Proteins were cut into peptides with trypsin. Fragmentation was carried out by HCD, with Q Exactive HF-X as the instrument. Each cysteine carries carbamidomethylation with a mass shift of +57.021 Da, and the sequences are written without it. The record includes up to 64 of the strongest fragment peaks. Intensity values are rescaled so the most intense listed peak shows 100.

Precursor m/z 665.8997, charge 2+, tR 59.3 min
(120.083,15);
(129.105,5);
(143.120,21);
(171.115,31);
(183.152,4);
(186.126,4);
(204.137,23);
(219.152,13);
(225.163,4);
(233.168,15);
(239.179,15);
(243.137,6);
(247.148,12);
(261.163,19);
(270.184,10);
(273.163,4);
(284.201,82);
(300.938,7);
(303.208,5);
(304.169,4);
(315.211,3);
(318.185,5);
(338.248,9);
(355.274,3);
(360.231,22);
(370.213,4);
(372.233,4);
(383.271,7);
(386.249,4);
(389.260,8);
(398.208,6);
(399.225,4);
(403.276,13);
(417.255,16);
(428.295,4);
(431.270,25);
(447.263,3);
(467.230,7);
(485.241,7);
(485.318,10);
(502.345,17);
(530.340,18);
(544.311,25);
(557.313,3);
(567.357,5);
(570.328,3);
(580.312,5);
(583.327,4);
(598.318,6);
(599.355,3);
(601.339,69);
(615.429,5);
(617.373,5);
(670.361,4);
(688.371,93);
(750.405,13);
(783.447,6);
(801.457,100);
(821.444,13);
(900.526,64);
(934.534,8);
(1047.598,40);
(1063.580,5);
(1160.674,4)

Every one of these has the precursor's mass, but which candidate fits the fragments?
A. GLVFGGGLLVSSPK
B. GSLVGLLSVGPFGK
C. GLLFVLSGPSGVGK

Answer C: GLLFVLSGPSGVGK. Matched b and y fragment ions: 5 for A, 1 for B and 14 for C.

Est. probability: 99%
Matched peaks:
120.083 immonium F
129.105 y1-H2O
143.120 a2
171.115 b2
186.126 y2-H2O
204.137 y2
219.152 int. FV-CO
233.168 int. LF-CO
247.148 int. FV
261.163 int. LF
284.201 b3
303.208 y3
360.231 y4
398.208 int. PSGVG
403.276 a4
431.270 b4
447.263 y5
502.345 a5
530.340 b5
544.311 y6
583.327 y7-H2O
601.339 y7
670.361 y8-H2O
688.371 y8
783.447 y9-H2O
801.457 y9
900.526 y10
1047.598 y11
1160.674 y12
Looks chimeric with: GVIEIAPLAYMR/2 at m/z 666.88, with b3 270.184, y6 750.405, y7 821.444, y8 934.534, y9 1063.580